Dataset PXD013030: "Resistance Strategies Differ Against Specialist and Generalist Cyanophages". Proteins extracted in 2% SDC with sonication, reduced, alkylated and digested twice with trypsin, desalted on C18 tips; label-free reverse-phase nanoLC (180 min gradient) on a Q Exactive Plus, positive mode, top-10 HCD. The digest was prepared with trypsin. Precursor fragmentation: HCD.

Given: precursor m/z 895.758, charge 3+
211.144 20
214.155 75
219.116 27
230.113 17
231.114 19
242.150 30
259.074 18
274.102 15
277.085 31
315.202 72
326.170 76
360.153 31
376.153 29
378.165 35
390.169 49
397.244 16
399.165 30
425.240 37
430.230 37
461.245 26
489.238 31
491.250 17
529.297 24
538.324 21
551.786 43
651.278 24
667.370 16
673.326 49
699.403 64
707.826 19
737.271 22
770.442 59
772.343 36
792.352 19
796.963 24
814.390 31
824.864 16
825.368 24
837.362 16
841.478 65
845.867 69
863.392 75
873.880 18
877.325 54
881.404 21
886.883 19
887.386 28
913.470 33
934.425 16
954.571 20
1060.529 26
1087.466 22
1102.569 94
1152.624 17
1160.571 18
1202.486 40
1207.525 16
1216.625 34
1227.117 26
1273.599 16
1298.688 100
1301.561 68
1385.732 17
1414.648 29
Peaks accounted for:
a2 214.155
int. ATG 230.113
b2 242.150
int. SEG 274.102
y3 315.202
int. DM[+15.9949]L 376.153
int. DYV 378.165
int. IVDP 425.240
y4 430.230
y5 529.297
y7 699.403
y8 770.442
b7 792.352
y9 841.478
b8 863.392
b9 934.425
y12-CH4SO 1152.624
b12 1207.525
y12 1216.625
Top candidate: [+57.0215]-AISEGYNAATGDYVDM[+15.9949]LAAGIVDPAK (60%) / none of these (40%)